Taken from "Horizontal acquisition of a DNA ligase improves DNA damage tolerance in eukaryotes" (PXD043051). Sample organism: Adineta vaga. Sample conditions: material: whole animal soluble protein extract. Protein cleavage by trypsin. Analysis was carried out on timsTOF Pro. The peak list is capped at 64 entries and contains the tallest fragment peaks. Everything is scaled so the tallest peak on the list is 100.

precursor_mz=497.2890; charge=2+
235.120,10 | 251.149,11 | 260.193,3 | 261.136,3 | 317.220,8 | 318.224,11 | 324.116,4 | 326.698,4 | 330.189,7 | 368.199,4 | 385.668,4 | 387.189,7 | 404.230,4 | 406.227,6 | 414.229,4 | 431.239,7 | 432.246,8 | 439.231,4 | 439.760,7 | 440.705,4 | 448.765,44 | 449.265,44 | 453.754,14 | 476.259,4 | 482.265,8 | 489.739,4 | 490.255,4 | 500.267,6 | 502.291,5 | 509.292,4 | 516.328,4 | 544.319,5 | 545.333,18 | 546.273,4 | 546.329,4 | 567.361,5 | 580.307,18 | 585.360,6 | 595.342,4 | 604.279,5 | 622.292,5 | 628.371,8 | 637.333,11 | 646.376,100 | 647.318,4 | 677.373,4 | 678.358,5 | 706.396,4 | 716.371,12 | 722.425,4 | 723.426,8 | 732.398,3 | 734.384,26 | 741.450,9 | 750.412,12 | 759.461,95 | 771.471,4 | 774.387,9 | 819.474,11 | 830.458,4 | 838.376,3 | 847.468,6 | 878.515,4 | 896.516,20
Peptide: PHLTIDGLK, firm
Calculated monoisotopic mass: 992.5655 Da
Bonds covered: 8 of 8
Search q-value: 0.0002
Neutral mass: 992.563 Da
Cleavage: one end was not made by the enzyme
Residues whose order the peaks leave open: none
Explained peaks: 646.376 = y(6), 759.461 = y(7), 449.265 = y(8)(2+) 13C, 448.765 = y(8)(2+), 734.384 = b(7), 896.516 = y(8), 545.333 = y(5), 716.371 = b(7)-H2O, 819.474 = a(8), 251.149 = int HL, 235.120 = b(2), 741.450 = y(7)-H2O, 317.220 = y(3), 432.246 = y(4), 628.371 = y(6)-H2O, 330.189 = b(3)-H2O, 431.239 = b(4)-H2O, 387.189 = int TIDG, 439.760 = y(8)-H2O(2+), 847.468 = b(8), 544.319 = b(5)-H2O, 878.515 = y(8)-H2O, 414.229 = y(4)-H2O, 260.193 = y(2)